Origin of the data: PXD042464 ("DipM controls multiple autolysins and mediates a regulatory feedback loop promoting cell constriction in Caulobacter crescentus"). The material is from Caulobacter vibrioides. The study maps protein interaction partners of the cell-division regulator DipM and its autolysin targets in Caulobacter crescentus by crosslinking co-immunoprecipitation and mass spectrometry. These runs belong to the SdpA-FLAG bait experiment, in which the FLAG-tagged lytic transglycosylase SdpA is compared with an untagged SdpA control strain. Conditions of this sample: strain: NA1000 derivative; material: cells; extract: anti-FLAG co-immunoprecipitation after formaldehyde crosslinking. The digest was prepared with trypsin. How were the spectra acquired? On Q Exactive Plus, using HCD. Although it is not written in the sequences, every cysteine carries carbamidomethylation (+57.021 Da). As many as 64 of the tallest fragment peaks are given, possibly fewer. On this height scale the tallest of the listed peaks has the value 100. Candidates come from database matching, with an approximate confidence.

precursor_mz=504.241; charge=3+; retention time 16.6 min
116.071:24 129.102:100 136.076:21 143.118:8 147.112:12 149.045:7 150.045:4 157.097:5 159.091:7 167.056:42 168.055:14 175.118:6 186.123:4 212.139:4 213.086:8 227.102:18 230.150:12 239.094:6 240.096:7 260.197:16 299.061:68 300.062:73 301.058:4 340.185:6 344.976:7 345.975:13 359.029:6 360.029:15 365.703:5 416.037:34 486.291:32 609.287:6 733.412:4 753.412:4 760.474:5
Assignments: y_1-H2O (129.10); imm Y (136.08); y_1 (147.11); b_2-H2O (212.14); b_2 (230.15); y_2 (260.20); y_4 (486.29); b_5 (609.29)
Match: TKYTDPDGM[Oxidation]PELK
How sure: 90%
PTMs: oxidation on M9
Monoisotopic mass: 1509.7021 Da
Source protein: Aminotransferase (CCNA_01603, A0A0H3C8I0)
Organism: Caulobacter vibrioides
Observed mass: 1509.701 Da
Residues whose order the peaks leave open: T1-K2, Y3-D5, P6-M9, P10-E11